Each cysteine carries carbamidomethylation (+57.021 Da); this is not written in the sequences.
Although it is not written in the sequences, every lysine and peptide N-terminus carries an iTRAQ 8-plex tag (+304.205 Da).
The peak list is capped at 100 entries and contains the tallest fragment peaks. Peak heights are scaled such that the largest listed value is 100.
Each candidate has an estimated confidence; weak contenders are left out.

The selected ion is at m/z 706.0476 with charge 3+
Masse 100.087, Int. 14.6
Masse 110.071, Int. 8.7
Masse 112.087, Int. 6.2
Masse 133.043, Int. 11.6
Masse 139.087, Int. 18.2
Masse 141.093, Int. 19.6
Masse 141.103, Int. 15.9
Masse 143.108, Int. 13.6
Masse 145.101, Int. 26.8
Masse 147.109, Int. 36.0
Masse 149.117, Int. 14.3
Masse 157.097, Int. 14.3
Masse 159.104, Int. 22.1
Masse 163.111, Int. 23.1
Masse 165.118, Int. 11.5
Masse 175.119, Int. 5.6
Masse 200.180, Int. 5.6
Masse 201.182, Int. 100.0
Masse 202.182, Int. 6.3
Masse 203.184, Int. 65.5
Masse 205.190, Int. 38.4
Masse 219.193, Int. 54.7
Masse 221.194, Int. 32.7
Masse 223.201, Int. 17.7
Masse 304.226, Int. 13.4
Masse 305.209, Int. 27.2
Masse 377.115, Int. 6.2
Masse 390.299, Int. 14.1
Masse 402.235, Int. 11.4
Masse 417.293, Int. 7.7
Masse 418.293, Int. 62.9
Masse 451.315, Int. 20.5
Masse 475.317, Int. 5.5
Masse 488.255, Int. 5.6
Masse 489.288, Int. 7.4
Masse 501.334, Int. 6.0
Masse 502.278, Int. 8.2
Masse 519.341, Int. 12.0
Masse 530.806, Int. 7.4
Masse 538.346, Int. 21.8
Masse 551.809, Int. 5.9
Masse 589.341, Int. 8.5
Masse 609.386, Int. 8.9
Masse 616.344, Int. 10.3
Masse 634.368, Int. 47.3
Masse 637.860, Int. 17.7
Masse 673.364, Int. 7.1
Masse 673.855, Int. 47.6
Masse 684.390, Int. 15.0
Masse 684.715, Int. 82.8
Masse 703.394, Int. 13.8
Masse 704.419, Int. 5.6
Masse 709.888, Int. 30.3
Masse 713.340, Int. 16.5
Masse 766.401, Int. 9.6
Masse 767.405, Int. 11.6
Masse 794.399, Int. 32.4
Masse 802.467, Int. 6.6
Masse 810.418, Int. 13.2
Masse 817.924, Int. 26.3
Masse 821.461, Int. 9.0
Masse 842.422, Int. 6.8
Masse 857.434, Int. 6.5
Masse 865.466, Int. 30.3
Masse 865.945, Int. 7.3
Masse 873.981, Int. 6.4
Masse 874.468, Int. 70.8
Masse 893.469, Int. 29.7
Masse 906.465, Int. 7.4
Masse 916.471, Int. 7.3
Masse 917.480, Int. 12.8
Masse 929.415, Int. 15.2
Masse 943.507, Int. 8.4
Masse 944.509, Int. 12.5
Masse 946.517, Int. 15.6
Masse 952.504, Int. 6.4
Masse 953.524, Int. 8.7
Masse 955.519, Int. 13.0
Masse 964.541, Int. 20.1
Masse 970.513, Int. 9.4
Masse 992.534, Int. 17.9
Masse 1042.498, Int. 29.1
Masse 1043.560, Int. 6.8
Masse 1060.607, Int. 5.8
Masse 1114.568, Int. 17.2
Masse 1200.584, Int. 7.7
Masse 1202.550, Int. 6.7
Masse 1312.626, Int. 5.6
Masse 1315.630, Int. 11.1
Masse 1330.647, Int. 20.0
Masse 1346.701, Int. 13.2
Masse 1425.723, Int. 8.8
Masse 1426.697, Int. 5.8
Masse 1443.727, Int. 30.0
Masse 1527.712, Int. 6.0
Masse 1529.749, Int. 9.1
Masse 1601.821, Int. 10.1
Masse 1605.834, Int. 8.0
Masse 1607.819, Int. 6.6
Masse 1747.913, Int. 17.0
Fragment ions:
| m/z | ion |
|---|---|
| 112.09 | imm R-NH3 |
| 133.04 | imm C(cam) |
| 305.21 | tag ion |
| 390.30 | a(1) |
| 402.24 | y(5)-H2O^2 |
| 418.29 | b(1) |
| 451.32 | y(1) |
| 489.29 | y(6)^2 |
| 501.33 | b(2)-H2O |
| 519.34 | b(2) |
| 538.35 | y(2) |
| 609.39 | y(3) |
| 634.37 | b(3) |
| 684.72 | parent-CH4SO^3 |
| 766.40 | a(4) |
| 794.40 | b(4) |
| 821.46 | y(5) |
| 865.47 | a(5) |
| 893.47 | b(5) |
| 964.54 | a(6) |
| 992.53 | b(6) |
| 1060.61 | y(7)-CH4SO |
| 1346.70 | b(9)-CH4SO |
| 1601.82 | b(12)-CH4SO |
Candidates:
- LTDCVVM[Oxidation]RDPASK (firm, 99%)
Modifications: oxidation on M7; Monoisotopic mass: 2115.1278 Da; Error: -3.2 ppm; Explained intensity: 29%; Cleavages seen: 11 of 12; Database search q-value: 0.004; Stretches of unproven order: D9-P10

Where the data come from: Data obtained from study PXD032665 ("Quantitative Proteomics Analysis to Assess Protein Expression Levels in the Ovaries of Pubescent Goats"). The sample is from Capra hircus. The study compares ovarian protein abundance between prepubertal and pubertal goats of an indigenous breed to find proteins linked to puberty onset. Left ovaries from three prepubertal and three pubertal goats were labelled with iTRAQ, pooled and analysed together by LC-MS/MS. Sample details: strain: Anhui white goat; material: ovary; itraq mix: prepubertal and pubertal ovaries. Protease used: trypsin. Analysis was carried out on Q Exactive HF.